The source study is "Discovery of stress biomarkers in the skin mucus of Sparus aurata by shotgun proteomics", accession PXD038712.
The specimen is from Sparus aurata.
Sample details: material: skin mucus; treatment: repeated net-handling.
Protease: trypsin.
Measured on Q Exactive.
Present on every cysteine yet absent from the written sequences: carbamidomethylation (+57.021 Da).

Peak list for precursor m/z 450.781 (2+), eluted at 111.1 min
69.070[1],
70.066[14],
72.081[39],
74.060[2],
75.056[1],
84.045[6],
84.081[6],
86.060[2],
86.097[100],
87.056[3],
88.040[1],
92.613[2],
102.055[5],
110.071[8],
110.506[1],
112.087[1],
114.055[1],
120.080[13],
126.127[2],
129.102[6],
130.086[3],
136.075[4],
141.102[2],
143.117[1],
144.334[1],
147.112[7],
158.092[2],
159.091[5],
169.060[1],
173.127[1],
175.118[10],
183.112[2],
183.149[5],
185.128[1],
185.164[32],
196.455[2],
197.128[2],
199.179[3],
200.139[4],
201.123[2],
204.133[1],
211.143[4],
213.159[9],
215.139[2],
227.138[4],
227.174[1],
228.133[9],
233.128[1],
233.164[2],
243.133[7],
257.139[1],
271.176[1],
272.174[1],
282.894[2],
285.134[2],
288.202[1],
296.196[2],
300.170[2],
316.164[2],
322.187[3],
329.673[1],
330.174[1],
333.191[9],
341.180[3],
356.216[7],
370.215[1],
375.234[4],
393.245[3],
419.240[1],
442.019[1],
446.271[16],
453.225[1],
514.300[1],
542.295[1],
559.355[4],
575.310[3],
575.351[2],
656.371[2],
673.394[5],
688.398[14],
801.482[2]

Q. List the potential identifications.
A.
  VILELWK: 0.99

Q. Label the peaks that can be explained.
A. 72.081 is imm(V) | 84.045 is imm(E-H2O) | 84.081 is imm(K-NH3) | 86.097 is imm(L/I) | 102.055 is imm(E) | 129.102 is y1-H2O | 130.086 is y1-NH3 | 147.112 is y1 | 159.091 is imm(W) | 185.164 is a2 | 199.179 is int. IL-CO | 213.159 is b2 | 215.139 is int. LE-CO | 227.174 is int. IL | 243.133 is int. LE | 272.174 is int. LW-CO | 300.170 is int. LW | 316.164 is y2-NH3 | 333.191 is y2 | 356.216 is int. ILE | 446.271 is y3 | 542.295 is int. LELW | 575.310 is y4 | 688.398 is y5 | 801.482 is y6

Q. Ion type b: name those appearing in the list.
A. b2.